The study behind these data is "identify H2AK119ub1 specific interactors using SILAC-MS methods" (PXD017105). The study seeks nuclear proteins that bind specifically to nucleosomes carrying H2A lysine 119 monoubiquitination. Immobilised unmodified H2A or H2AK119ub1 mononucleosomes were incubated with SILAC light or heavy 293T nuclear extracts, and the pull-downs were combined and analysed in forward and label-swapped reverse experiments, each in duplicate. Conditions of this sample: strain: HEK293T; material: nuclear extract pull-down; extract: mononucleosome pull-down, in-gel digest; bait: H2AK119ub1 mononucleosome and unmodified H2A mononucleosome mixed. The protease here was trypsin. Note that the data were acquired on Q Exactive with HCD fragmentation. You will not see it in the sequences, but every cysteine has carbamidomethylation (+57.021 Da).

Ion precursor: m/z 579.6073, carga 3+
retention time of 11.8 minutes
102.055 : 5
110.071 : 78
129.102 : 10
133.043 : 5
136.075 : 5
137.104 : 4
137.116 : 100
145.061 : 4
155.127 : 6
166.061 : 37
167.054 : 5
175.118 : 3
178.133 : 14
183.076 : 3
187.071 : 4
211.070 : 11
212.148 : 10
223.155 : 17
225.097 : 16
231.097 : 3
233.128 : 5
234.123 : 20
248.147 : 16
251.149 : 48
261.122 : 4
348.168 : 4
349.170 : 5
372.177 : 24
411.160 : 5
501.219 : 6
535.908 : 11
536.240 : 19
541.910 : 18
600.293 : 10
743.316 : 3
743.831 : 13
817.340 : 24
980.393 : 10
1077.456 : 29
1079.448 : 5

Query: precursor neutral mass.
1735.800 Da [(m/z − 1.00728) × 3].

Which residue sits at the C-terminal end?
It is lysine (K).

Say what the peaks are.
155.127 = y1 +K[+8.0142], 212.148 = y2 +G, 372.177 = y3 +C, 501.219 = y4 +E, 600.293 = y5 +V, 817.340 = y7 +GC, 980.393 = y8 +Y, 1077.456 = y9 +P, 743.831 = y13++, 541.910 = y14+++ +H, 251.149 = b2 +IH, 137.116 = y1-H2O, 223.155 = a2, 145.061 = int. SG, 187.071 = int. GE, 225.097 = int. HS, 233.128 = int. PY-CO, 261.122 = int. PY, 411.160 = int. HSGE, 102.055 = Imm-E, 110.071 = Imm-H, 133.043 = Imm-C(cam), 136.075 = Imm-Y

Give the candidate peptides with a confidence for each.
IHSGEK[+8.0142]PYGCVECGK[+8.0142]
Reliability: high, 99%